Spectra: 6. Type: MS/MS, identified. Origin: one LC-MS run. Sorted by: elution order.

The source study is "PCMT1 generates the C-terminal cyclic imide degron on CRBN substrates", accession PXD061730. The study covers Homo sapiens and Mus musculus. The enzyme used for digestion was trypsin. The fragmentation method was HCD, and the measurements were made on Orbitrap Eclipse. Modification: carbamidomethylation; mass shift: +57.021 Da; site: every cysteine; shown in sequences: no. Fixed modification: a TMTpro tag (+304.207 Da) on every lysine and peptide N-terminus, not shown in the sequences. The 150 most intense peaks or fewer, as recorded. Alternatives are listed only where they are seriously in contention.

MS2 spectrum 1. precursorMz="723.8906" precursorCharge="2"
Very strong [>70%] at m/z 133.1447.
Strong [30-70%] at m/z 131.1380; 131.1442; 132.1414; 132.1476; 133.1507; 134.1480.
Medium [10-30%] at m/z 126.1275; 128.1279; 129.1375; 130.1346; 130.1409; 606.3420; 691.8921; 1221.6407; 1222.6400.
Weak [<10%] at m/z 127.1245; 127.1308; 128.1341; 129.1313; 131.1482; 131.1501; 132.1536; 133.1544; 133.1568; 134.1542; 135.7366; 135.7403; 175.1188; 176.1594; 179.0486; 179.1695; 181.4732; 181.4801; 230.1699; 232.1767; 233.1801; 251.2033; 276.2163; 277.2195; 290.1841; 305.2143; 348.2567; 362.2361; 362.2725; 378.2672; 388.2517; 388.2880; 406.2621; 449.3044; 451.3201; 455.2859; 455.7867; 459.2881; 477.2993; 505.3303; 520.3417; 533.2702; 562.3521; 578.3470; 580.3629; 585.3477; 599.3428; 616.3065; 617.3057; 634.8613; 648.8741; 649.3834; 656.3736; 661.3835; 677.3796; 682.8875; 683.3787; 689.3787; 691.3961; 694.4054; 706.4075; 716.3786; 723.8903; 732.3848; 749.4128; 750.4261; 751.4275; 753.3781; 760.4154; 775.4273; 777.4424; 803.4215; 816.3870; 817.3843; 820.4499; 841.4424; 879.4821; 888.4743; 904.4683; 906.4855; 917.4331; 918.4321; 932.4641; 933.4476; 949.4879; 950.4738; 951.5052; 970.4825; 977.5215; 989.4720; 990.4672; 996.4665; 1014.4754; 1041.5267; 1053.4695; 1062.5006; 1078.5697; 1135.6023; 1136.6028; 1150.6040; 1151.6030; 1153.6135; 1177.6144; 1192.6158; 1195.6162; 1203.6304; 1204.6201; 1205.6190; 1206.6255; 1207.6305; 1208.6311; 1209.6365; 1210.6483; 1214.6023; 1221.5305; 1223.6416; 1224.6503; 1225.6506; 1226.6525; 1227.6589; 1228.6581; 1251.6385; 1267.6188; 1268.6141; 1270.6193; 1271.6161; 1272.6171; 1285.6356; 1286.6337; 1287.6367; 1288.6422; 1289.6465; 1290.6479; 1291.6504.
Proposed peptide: TAEM(ox)NEK
Probability: 99%
Monoisotopic mass: 1445.7681 Da | Precursor mass error: -1.0 ppm | Share of listed intensity explained: 74%
Labelled peaks: tag reporter = 126.1275; tag reporter = 127.1245; tag reporter = 127.1308; tag reporter = 128.1279; tag reporter = 128.1341; tag reporter = 129.1313; tag reporter = 129.1375; tag reporter = 130.1346; tag reporter = 130.1409; tag reporter = 131.1380; tag reporter = 131.1442; tag reporter = 131.1482; tag reporter = 131.1501; tag reporter = 132.1414; tag reporter = 132.1476; tag reporter = 132.1536; tag reporter = 133.1447; tag reporter = 133.1507; tag reporter = 133.1544; tag reporter = 133.1568; tag reporter = 134.1480; tag reporter = 134.1542; intact tag = 305.2143; a1 = 378.2672; b1 = 406.2621; a2 = 449.3044; y1 = 451.3201; b2-H2O = 459.2881; b2 = 477.2993; y2-H2O = 562.3521; a3 = 578.3470; y2 = 580.3629; b3 = 606.3420; y3-NH3 = 677.3796; b4-CH4SO = 689.3787; precursor-CH4SO 2+ = 691.8921; y3 = 694.4054; precursor 2+ = 723.8903; b4 = 753.3781; y4-CH4SO = 777.4424; b5-CH4SO = 803.4215; y4 = 841.4424; y5-CH4SO = 906.4855; b6-CH4SO = 932.4641; y5 = 970.4825; y6-CH4SO = 977.5215; b6 = 996.4665; y6 = 1041.5267

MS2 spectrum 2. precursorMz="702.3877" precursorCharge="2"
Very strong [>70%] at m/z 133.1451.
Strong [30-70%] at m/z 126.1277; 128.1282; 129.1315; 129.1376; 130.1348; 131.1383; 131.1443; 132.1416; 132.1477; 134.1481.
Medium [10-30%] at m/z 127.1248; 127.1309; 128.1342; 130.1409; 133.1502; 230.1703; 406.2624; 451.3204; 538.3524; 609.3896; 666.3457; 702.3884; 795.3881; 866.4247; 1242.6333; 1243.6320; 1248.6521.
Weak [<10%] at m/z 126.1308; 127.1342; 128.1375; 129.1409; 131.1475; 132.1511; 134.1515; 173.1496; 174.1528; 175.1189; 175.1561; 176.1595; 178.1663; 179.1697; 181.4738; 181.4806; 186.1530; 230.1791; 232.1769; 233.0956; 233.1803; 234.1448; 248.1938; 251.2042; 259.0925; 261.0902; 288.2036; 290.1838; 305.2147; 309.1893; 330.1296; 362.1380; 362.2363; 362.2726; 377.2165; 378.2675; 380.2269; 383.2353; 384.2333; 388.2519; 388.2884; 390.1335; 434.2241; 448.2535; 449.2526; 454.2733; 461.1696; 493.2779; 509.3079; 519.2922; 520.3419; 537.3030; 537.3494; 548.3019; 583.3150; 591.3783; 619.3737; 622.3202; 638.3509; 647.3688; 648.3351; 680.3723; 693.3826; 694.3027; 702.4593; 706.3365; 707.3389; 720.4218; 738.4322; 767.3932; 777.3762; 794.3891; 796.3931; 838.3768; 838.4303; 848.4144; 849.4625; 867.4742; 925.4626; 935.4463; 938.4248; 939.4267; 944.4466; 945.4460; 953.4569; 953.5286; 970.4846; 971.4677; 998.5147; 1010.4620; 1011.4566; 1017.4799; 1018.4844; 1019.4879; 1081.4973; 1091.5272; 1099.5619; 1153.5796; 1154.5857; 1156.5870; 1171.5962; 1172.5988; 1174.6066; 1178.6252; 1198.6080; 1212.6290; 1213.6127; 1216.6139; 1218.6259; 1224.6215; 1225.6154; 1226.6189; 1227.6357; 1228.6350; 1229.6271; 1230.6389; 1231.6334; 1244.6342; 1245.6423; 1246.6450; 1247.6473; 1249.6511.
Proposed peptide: TMEEASK
Probability: 99%
Monoisotopic mass: 1402.7623 Da | Precursor mass error: -1.0 ppm | Share of listed intensity explained: 83%
Labelled peaks: tag reporter = 126.1277; tag reporter = 126.1308; tag reporter = 127.1248; tag reporter = 127.1309; tag reporter = 127.1342; tag reporter = 128.1282; tag reporter = 128.1342; tag reporter = 128.1375; tag reporter = 129.1315; tag reporter = 129.1376; tag reporter = 129.1409; tag reporter = 130.1348; tag reporter = 130.1409; tag reporter = 131.1383; tag reporter = 131.1443; tag reporter = 131.1475; tag reporter = 132.1416; tag reporter = 132.1477; tag reporter = 132.1511; tag reporter = 133.1451; tag reporter = 133.1502; tag reporter = 134.1481; tag reporter = 134.1515; internal ME-CO = 233.0956; internal EE = 259.0925; internal ME = 261.0902; intact tag = 305.2147; internal EEA = 330.1296; a1 = 378.2675; internal MEE = 390.1335; b1 = 406.2624; y1 = 451.3204; internal MEEA = 461.1696; a2 = 509.3079; b2-H2O = 519.2922; y2-H2O = 520.3419; b2 = 537.3030; y2 = 538.3524; y3-H2O = 591.3783; y3 = 609.3896; a3 = 638.3509; b3-H2O = 648.3351; b3 = 666.3457; precursor-H2O 2+ = 693.3826; precursor 2+ = 702.3884; y4-H2O = 720.4218; y4 = 738.4322; a4 = 767.3932; b4-H2O = 777.3762; b4 = 795.3881; b4 isotope = 796.3931; a5 = 838.4303; b5-H2O = 848.4144; y5-H2O = 849.4625; b5 = 866.4247; y5 = 867.4742; a6 = 925.4626; b6-H2O = 935.4463; b6 = 953.4569; y6 = 998.5147

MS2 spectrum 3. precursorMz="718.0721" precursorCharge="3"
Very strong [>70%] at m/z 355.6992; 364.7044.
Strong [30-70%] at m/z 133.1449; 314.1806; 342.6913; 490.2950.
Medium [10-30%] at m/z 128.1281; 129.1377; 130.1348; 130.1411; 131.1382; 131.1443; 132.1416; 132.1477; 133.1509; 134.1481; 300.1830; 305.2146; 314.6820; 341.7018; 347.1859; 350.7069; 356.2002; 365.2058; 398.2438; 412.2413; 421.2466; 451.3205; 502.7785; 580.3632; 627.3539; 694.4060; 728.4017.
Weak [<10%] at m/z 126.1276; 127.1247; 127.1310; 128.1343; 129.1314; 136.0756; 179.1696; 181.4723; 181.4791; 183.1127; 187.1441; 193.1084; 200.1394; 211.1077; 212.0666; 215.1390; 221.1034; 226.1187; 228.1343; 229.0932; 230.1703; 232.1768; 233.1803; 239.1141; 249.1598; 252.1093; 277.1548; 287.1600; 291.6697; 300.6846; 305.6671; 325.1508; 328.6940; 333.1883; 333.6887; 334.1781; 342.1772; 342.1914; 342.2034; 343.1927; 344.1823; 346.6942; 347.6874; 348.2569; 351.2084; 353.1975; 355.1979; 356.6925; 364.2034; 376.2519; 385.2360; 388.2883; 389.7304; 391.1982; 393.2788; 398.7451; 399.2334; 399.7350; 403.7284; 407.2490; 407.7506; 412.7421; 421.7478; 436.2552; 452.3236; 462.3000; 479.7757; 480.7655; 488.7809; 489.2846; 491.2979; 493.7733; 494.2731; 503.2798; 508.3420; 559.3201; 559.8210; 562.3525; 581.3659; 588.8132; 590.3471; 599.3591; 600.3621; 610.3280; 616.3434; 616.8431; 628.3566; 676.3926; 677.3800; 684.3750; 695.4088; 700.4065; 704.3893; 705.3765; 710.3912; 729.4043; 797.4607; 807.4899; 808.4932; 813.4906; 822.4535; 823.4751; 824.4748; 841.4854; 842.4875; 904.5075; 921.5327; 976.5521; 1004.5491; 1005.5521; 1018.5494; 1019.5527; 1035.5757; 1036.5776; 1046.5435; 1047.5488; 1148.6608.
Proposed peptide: ANHTIYINNLNEK
Probability: 99%
Monoisotopic mass: 2151.1933 Da | Precursor mass error: +0.5 ppm | Share of listed intensity explained: 77% | Protein match: U1 small nuclear ribonucleoprotein A (Snrpa, Q62189)
Labelled peaks: tag reporter = 126.1276; tag reporter = 127.1247; tag reporter = 127.1310; tag reporter = 128.1281; tag reporter = 128.1343; tag reporter = 129.1314; tag reporter = 129.1377; tag reporter = 130.1348; tag reporter = 130.1411; tag reporter = 131.1382; tag reporter = 131.1443; tag reporter = 132.1416; tag reporter = 132.1477; tag reporter = 133.1449; tag reporter = 133.1509; tag reporter = 134.1481; Imm-Y = 136.0756; internal TI-CO = 187.1441; internal IN-CO = 200.1394; internal TI = 215.1390; internal HT-H2O = 221.1034; internal IN = 228.1343; internal NN = 229.0932; internal HT = 239.1141; internal IY-CO = 249.1598; internal NH = 252.1093; internal IY = 277.1548; intact tag = 305.2146; b3-NH3 2+ = 305.6671; b3 2+ = 314.1806; b3 2+ isotope = 314.6820; internal INN = 342.1772; a1 = 348.2569; b4-H2O 2+ = 355.6992; b4-H2O 2+ isotope = 356.2002; b4 2+ = 364.7044; b4 2+ isotope = 365.2058; b1 = 376.2519; internal YIN = 391.1982; b5-H2O 2+ = 412.2413; b5-H2O 2+ isotope = 412.7421; b5 2+ = 421.2466; b5 2+ isotope = 421.7478; y1 = 451.3205; y1 isotope = 452.3236; a2 = 462.3000; b2 = 490.2950; b2 isotope = 491.2979; b6-H2O 2+ = 493.7733; b6-H2O 2+ isotope = 494.2731; b6 2+ = 502.7785; b6 2+ isotope = 503.2798; b7 2+ = 559.3201; b7 2+ isotope = 559.8210; y2-H2O = 562.3525; y2 = 580.3632; y2 isotope = 581.3659; a3 = 599.3591; a3 isotope = 600.3621; b3-NH3 = 610.3280; b8 2+ = 616.3434; b8 2+ isotope = 616.8431; b3 = 627.3539; b3 isotope = 628.3566; y3-H2O = 676.3926; y3-NH3 = 677.3800; y3 = 694.4060; y3 isotope = 695.4088; a4 = 700.4065; y9-NH3 2+ = 704.3893; b4-H2O = 710.3912; b4 = 728.4017; b4 isotope = 729.4043; y4 = 807.4899; y4 isotope = 808.4932; a5 = 813.4906; b5-H2O = 823.4751; b5-H2O isotope = 824.4748; b5 = 841.4854; b5 isotope = 842.4875; y5-NH3 = 904.5075; y5 = 921.5327; a6 = 976.5521; b6 = 1004.5491; b6 isotope = 1005.5521; y6-NH3 = 1018.5494; y6-NH3 isotope = 1019.5527; y6 = 1035.5757; y6 isotope = 1036.5776; y7 = 1148.6608

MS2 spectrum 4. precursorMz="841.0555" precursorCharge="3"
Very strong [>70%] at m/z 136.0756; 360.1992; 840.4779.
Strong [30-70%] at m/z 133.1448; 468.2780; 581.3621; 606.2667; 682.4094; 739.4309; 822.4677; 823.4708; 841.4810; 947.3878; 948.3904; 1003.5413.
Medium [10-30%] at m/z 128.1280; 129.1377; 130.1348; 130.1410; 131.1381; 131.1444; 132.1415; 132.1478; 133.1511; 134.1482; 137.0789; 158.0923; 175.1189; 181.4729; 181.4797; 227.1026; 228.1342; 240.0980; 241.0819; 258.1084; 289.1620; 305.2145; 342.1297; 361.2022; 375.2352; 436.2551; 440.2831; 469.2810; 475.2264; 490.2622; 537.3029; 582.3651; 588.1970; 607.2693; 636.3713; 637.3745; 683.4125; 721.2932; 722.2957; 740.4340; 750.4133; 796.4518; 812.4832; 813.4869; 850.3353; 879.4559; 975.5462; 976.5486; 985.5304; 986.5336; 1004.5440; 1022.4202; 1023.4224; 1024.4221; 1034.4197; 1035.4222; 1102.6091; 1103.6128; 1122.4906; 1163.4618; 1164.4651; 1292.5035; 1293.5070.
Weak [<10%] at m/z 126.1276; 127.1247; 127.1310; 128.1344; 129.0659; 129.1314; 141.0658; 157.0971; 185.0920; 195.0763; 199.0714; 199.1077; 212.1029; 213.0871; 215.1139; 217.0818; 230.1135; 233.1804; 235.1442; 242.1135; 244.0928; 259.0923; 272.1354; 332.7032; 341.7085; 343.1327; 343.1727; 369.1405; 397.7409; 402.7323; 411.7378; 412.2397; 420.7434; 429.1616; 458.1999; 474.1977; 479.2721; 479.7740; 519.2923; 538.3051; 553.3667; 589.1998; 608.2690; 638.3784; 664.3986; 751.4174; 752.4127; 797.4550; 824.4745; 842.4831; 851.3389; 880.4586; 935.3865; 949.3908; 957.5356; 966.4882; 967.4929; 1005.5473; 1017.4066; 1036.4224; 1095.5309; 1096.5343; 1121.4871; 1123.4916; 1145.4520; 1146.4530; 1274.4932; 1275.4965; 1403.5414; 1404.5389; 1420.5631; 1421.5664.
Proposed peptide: MTVNESEQLVSCSM(ox)DDTVR
Probability: 90%
Monoisotopic mass: 2520.1467 Da | Precursor mass error: -0.8 ppm | Share of listed intensity explained: 25% | Protein match: WD repeat-containing protein 1 (Wdr1, O88342)
Labelled peaks: tag reporter = 126.1276; tag reporter = 127.1247; tag reporter = 127.1310; tag reporter = 128.1280; tag reporter = 128.1344; tag reporter = 129.1314; tag reporter = 129.1377; tag reporter = 130.1348; tag reporter = 130.1410; tag reporter = 131.1381; tag reporter = 131.1444; tag reporter = 132.1415; tag reporter = 132.1478; tag reporter = 133.1448; tag reporter = 133.1511; tag reporter = 134.1482; y1-NH3 = 158.0923; y1 = 175.1189; intact tag = 305.2145; y3 = 375.2352; b1 = 436.2551; y4 = 490.2622; b2-H2O = 519.2923; b2 = 537.3029; b2 isotope = 538.3051; b3 = 636.3713; b3 isotope = 637.3745; b3 2nd isotope = 638.3784; b4 = 750.4133; b4 isotope = 751.4174; b5 = 879.4559; b5 isotope = 880.4586; y8-CH4SO = 935.3865; b6 = 966.4882; b6 isotope = 967.4929; y9-CH4SO = 1022.4202; y9-CH4SO isotope = 1023.4224; y9-CH4SO 2nd isotope = 1024.4221; b7 = 1095.5309; b7 isotope = 1096.5343; y10-CH4SO = 1121.4871; y10-CH4SO isotope = 1122.4906; y10-CH4SO 2nd isotope = 1123.4916

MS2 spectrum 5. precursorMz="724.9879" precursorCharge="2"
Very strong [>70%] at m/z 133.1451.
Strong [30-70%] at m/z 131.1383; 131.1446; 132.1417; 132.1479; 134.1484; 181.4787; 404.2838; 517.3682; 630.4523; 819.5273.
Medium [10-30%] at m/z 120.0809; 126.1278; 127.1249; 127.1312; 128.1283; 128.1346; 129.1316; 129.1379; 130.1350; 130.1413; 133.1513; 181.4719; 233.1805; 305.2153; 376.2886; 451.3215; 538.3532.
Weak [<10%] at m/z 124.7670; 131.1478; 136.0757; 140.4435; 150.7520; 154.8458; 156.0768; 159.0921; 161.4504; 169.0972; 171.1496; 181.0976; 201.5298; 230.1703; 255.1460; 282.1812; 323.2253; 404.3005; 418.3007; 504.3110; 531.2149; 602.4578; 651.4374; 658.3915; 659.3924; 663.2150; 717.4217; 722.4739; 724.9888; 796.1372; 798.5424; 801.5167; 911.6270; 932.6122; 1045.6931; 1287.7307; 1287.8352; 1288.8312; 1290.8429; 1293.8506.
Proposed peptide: VLLPAISK
Probability: 99%
Monoisotopic mass: 1447.9623 Da | Precursor mass error: -0.7 ppm | Share of listed intensity explained: 82% | Protein match: HEAT repeat-containing protein 1 (Heatr1, G3X9B1)
Labelled peaks: tag reporter = 126.1278; tag reporter = 127.1249; tag reporter = 127.1312; tag reporter = 128.1283; tag reporter = 128.1346; tag reporter = 129.1316; tag reporter = 129.1379; tag reporter = 130.1350; tag reporter = 130.1413; tag reporter = 131.1383; tag reporter = 131.1446; tag reporter = 131.1478; tag reporter = 132.1417; tag reporter = 132.1479; tag reporter = 133.1451; tag reporter = 133.1513; tag reporter = 134.1484; internal PA = 169.0972; internal LPA = 282.1812; intact tag = 305.2153; a1 = 376.2886; b1 = 404.2838; y1 = 451.3215; b2 = 517.3682; y2 = 538.3532; a3 = 602.4578; b3 = 630.4523; y3 = 651.4374; y4 = 722.4739; precursor 2+ = 724.9888; b5 = 798.5424; y5-H2O = 801.5167; y5 = 819.5273; b6 = 911.6270; y6 = 932.6122; y7 = 1045.6931

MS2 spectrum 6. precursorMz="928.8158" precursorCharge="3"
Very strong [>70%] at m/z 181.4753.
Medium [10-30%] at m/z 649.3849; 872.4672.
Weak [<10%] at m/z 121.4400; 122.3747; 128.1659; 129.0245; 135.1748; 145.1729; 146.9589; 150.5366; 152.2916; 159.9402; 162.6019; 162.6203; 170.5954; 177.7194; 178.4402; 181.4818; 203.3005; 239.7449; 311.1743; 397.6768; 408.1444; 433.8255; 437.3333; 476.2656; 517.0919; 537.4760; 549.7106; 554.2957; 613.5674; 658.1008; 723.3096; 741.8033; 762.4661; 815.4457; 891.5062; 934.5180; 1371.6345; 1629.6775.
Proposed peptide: GSLSIEDTFESISELGPLELMGR
Probability: 90%
Monoisotopic mass: 2783.4224 Da | Precursor mass error: +1.1 ppm | Share of listed intensity explained: 17%
Labelled peaks: y4 = 476.2656; b4 = 649.3849; b5 = 762.4661; y7 = 815.4457; y8 = 872.4672; b6 = 891.5062